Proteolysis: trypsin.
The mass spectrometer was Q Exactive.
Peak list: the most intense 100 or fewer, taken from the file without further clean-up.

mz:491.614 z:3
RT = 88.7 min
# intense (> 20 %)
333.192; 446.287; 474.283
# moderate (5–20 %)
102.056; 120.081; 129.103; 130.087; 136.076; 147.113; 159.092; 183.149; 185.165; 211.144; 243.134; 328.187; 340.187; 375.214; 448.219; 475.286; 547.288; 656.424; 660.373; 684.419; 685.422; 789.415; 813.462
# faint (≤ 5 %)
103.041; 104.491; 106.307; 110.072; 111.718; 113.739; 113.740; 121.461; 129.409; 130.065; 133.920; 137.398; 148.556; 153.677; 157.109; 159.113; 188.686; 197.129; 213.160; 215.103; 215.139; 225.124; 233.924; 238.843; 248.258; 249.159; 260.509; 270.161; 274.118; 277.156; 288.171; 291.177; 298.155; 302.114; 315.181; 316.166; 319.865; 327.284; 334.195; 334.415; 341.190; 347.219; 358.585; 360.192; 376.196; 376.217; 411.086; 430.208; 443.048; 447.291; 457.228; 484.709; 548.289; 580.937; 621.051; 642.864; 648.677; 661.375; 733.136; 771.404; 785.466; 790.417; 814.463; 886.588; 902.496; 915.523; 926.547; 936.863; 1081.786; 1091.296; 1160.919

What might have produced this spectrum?
RFAVPLELVDWK [99%]

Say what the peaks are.
y1 +K (147.11), y2 +W (333.19), y3 +D (448.22), y4 +V (547.29), y5 +L (660.37), y6 +E (789.42), y7 +L (902.50), b3 +RFA (375.21), b4 +V (474.28), b6 +PL (684.42), b7 +E (813.46), b8 +L (926.55), y1-H2O (129.10), y1-NH3 (130.09), y2-H2O (315.18), y2-NH3 (316.17), y3-H2O (430.21), y6-H2O (771.40), a3 (347.22), a4 (446.29), a6 (656.42), a7 (785.47), internal PL-CO (183.15), internal LV-CO (185.17), internal VP (197.13), internal PL (211.14), internal LV (213.16), internal VD (215.10), internal LE-CO (215.14), internal LE-H2O (225.12), internal LE (243.13), internal DW-CO (274.12), internal DW (302.11), internal LVD (328.19), internal PLE (340.19), internal ELVD (457.23), imm. E (102.06), imm. F (120.08), imm. W (159.09), y2 13C (334.20), internal PLE 13C (341.19), b3 13C (376.22), a4 13C (447.29), b4 13C (475.29), y4 13C (548.29), y5 13C (661.38), b6 13C (685.42), y6 13C (790.42), b7 13C (814.46)

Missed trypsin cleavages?
The missed-cleavage count is 1, with no cut after R1.